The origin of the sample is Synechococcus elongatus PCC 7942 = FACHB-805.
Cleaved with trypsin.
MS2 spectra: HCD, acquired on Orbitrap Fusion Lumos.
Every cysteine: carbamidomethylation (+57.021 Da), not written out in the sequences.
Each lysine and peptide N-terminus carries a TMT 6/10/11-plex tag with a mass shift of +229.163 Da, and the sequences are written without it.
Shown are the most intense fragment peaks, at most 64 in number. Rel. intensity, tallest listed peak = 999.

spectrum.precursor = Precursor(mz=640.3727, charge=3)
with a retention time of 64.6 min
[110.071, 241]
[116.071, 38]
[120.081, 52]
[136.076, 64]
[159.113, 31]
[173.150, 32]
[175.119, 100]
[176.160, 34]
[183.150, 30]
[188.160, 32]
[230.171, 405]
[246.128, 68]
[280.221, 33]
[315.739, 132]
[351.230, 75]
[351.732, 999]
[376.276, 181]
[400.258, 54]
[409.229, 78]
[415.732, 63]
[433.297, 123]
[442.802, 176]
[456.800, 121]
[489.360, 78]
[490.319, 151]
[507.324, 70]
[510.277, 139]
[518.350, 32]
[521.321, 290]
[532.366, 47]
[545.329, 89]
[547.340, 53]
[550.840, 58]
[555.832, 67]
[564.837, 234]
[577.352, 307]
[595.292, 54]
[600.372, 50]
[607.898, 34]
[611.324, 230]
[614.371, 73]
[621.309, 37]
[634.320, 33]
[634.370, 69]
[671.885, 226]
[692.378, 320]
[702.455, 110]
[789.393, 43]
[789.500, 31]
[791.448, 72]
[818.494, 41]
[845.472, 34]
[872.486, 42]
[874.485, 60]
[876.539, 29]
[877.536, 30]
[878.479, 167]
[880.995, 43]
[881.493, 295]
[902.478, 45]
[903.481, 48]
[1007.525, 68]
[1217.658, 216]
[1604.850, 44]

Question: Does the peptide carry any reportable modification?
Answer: No reportable modification.

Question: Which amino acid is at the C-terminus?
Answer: Lysine, i.e. K.

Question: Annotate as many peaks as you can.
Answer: y(1) at 376.276, y(2) at 433.297, y(3) at 490.319, y(4) at 577.352, y(5) at 692.378, y(6) at 791.448, y(7) at 878.479, y(8) at 1007.525, y(10) at 1217.658, b(2) at 702.455, b(2)^2 at 351.732, b(3)^2 at 400.258, b(4)^2 at 456.800, b(5)^2 at 521.321, b(6)^2 at 564.837, b(7)^2 at 614.371, b(8)^2 at 671.885, b(6)-H2O^2 at 555.832, precursor-H2O^3 at 634.370, cleaved tag at 230.171

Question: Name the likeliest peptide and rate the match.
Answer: {"KDPLESVDSGGK": "firm, 99%"}

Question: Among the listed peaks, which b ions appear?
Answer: b2, b3, b4, b5, b6, b7 and b8.